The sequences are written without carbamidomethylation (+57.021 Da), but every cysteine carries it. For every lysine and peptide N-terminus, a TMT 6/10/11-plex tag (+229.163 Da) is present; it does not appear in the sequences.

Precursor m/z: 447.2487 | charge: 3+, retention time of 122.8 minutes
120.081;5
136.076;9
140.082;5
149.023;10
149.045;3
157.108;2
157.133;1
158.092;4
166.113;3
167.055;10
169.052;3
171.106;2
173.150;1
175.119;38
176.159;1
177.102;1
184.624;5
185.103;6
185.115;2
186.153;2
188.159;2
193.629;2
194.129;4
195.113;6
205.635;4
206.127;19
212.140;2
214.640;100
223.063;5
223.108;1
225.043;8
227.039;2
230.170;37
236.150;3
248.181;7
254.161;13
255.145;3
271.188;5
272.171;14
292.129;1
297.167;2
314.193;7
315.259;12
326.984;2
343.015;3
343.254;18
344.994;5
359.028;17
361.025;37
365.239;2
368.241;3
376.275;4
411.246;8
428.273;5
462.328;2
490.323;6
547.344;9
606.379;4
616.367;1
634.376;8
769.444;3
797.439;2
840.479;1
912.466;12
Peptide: IFGSYDPRR (prob. 0.99)
Chemical formula: C58[13C]4H95N16[15N]O16
Calculated monoisotopic mass: 1338.7247 Da
Protein: Cathepsin G (CTSG, P08311)
Protein's organism: Homo sapiens
Measured neutral mass: 1338.724 Da
Matched peaks:
imm F: 120.081
imm Y: 136.076
y1-H2O: 157.108
y1-NH3: 158.092
y2^2+: 166.113
y1: 175.119
y3-NH3^2+: 206.127
y3^2+: 214.640
cleaved tag: 230.170
int PR: 254.161
int FGS: 292.129
y2-NH3: 314.193
a1: 315.259
b1: 343.254
y3-NH3: 411.246
y3: 428.273
a2: 462.328
b2: 490.323
b3: 547.344
a4: 606.379
b4-H2O: 616.367
b4: 634.376
a5: 769.444
b5: 797.439
b6: 912.466

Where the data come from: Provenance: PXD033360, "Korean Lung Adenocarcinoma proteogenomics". This sample is of Homo sapiens origin. Sample details: material: lung tissue; clinical group: never-smoker lung adenocarcinoma without EGFR or ALK alteration; extract: tryptic peptides, high-pH reversed-phase fraction, global proteome; fraction: 19. Proteins were cut into peptides with trypsin. Instrument used: Q Exactive. Fragmentation used: HCD.